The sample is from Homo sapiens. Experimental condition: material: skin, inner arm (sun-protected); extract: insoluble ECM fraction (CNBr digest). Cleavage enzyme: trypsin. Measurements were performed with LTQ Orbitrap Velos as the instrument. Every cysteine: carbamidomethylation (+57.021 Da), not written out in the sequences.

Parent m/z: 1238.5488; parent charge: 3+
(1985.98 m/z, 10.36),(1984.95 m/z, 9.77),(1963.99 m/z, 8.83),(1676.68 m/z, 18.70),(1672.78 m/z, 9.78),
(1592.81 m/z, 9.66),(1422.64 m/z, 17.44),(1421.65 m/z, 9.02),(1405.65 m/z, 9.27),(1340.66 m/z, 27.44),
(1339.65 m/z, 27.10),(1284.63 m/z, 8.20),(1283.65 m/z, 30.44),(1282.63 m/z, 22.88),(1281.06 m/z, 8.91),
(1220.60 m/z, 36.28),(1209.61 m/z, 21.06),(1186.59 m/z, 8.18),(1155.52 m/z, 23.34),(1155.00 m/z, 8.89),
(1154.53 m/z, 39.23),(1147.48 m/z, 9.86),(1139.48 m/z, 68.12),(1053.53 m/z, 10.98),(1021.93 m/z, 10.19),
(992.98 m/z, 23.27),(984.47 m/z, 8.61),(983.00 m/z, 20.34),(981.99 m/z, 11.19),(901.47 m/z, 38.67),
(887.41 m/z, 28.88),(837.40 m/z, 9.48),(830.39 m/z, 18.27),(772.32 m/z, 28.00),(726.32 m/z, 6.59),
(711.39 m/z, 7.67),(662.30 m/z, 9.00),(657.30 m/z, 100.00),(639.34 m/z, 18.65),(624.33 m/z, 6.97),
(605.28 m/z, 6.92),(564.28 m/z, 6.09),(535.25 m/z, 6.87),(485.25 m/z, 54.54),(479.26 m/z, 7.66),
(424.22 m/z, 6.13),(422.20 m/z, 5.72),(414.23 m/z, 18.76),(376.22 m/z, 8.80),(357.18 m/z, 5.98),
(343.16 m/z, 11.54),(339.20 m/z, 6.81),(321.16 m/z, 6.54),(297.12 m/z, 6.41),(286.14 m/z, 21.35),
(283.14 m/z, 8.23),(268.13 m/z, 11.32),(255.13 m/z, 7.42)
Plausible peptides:
  GPQGHQGPAGPP[+15.9949]GPPGPP[+15.9949]GP[+15.9949]PGVSGGGYDFGYDGDFYR [less likely]
  GPQGHQGPAGPP[+15.9949]GPPGP[+15.9949]PGPP[+15.9949]GVSGGGYDFGYDGDFYR [less likely]
  GPQGHQGPAGPP[+15.9949]GPP[+15.9949]GPPGP[+15.9949]PGVSGGGYDFGYDGDFYR [less likely]
The doubt is over which residue is modified.
Neutral mass: 3712.625 Da
Fragment assignments for the first candidate: [(268.13, "internal-GPP[+15.9949]"), (283.14, "b_3"), (321.16, "y_2-NH3"), (422.20, "internal-P[+15.9949]GPPG"), (485.25, "y_3"), (535.25, "internal-PGPP[+15.9949]GP[+15.9949]"), (605.28, "b_6"), (657.30, "y_5"), (662.30, "b_7"), (772.32, "y_6"), (830.39, "b_9"), (887.41, "b_10"), (984.47, "b_11"), (1139.48, "y_9"), (1154.53, "b_13"), (1155.00, "y_22++"), (1405.65, "b_16"), (1672.78, "b_19")]